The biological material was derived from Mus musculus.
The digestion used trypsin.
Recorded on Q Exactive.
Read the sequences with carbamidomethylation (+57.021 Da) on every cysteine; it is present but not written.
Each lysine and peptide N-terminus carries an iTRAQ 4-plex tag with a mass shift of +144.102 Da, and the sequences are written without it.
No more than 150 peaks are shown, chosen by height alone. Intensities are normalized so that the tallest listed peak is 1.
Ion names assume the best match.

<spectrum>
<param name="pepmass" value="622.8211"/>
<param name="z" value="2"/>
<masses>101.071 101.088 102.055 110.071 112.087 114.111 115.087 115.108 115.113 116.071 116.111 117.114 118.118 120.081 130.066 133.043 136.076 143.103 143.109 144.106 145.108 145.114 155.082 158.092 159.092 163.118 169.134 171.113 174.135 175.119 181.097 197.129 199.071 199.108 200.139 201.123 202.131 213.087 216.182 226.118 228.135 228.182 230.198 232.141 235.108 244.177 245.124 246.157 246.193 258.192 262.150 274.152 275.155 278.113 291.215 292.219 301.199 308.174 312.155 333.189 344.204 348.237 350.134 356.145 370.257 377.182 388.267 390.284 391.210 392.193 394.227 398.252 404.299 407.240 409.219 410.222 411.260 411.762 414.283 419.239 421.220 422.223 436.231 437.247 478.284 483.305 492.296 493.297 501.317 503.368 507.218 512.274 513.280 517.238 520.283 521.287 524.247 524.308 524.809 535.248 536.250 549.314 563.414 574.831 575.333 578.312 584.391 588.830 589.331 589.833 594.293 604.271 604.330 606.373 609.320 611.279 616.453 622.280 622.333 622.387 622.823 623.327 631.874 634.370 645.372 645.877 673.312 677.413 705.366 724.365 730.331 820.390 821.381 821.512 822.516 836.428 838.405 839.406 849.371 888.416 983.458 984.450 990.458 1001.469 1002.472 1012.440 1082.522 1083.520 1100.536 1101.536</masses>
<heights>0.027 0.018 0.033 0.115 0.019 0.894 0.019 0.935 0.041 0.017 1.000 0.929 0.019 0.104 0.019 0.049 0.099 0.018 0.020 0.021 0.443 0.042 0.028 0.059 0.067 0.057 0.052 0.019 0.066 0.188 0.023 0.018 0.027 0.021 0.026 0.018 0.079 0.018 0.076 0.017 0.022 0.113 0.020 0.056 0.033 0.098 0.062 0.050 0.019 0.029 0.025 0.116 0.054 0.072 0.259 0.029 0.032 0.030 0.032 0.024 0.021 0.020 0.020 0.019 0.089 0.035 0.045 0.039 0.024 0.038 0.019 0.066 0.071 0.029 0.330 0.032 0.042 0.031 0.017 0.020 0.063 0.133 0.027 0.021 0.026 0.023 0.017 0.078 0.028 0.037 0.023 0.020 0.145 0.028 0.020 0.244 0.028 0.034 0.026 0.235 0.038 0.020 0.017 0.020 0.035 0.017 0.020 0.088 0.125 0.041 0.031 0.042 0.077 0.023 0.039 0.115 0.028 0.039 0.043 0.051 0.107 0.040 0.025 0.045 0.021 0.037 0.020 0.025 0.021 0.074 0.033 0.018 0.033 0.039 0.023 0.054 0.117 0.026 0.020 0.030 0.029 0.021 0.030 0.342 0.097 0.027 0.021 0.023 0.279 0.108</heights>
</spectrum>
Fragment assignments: R-NH3 immonium (112.087), tag reporter (114.111), tag reporter (115.108), tag reporter (115.113), tag reporter (116.111), tag reporter (117.114), tag reporter isotope (118.118), F immonium (120.081), Y immonium (136.076), intact tag (145.108), y1-NH3 (158.092), y1 (175.119), a1 (216.182), b1 (244.177), y2-NH3 (245.124), y2 (262.150), int SDF (350.134), y3-H2O (391.210), y3-NH3 (392.193), b2 (407.240), y3 (409.219), y3 isotope (410.222), y4-NH3 (507.218), b3 (521.287), y4 (524.247), a4 (606.373), y5 (611.279), parent^2 (622.823), parent^2 isotope (623.327), b4 (634.370), y6 (724.365), y7-H2O (820.390), y7-NH3 (821.381), b6 (836.428), y7 (838.405), y7 isotope (839.406), y8-H2O (983.458), y8 (1001.469), y8 isotope (1002.472)
Best candidate: VYNISDFSR, 0.99
Molecular formula: C53[13C]3H85N14[15N]O17
Precursor mass error: -3.4 ppm
Intensity explained: 58%
Backbone bonds with an ion: 8 of 8
Protein match: Acyl-CoA (8-3)-desaturase (Fads1, Q920L1)
Residues: 45-53
Protein's organism: Mus musculus
Measured neutral mass: 1243.628 Da